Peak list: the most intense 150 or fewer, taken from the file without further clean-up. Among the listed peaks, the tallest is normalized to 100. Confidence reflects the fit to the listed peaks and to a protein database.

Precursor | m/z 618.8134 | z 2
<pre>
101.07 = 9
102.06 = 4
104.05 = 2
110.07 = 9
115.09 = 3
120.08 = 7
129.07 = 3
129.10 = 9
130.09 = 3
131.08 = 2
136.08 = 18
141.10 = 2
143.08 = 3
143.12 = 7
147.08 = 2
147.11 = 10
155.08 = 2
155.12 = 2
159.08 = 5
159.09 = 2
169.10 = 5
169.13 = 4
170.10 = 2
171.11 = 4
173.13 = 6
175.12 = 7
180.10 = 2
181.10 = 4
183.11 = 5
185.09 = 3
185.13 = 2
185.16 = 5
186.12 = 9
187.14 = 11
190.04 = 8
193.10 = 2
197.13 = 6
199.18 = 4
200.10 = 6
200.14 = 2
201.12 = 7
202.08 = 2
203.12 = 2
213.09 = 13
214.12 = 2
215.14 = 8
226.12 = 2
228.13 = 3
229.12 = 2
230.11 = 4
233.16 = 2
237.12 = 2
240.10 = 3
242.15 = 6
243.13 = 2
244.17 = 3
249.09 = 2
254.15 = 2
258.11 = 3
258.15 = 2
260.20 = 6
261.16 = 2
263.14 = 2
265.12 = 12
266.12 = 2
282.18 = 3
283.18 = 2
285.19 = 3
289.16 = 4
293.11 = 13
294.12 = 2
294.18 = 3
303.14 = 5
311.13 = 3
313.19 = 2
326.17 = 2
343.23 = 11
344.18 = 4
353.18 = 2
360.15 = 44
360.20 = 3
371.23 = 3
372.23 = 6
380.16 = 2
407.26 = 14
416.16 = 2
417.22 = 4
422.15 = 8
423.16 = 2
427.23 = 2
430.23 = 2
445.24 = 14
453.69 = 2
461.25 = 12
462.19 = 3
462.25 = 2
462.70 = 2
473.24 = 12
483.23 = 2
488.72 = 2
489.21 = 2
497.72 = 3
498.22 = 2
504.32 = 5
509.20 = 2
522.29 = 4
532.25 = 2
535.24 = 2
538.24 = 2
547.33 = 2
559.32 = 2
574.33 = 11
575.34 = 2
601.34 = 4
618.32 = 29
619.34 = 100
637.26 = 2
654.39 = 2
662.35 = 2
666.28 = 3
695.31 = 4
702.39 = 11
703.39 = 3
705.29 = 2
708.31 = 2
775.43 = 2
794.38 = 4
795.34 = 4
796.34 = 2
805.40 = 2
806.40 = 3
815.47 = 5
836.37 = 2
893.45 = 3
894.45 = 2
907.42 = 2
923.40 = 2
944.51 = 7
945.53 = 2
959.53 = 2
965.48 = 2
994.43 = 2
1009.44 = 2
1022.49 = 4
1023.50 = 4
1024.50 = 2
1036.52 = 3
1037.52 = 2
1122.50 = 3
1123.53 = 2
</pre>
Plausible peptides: {"TLEVVYDGAGGR": "90%"}
Formula: C53H85N15O19 | Intensity explained: 11% | Backbone bonds with an ion: 8 of 11 | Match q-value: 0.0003 | Neutral mass: 1235.612 Da | Peptide ends: one end was not made by the enzyme | Order not fixed by the main ion series: T1-L2, Y6-D7
Explained peaks:
* 136.08 = imm. Y
* 187.14 = a2
* 215.14 = b2
* 175.12 = y1
* 197.13 = b2-H2O
* 289.16 = y3
* 695.31 = y7
* 794.38 = y8
* 344.18 = b3
* 1022.49 = y10
* 102.06 = imm. E
* 417.22 = y5
* 360.20 = y4
* 893.45 = y9
* 326.17 = b3-H2O
* 894.45 = y9 M+1

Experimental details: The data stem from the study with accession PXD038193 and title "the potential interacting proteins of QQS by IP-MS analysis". The sample material stems from Arabidopsis thaliana. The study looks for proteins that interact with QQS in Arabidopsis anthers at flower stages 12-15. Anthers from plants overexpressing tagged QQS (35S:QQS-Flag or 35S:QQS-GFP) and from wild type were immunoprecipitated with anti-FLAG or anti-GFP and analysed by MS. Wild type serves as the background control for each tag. Sample details: material: anthers; time: flower stage 12-15; genotype: wild type; extract: anti-FLAG immunoprecipitation. enzyme=trypsin. Instrument = LTQ; fragmentation = HCD.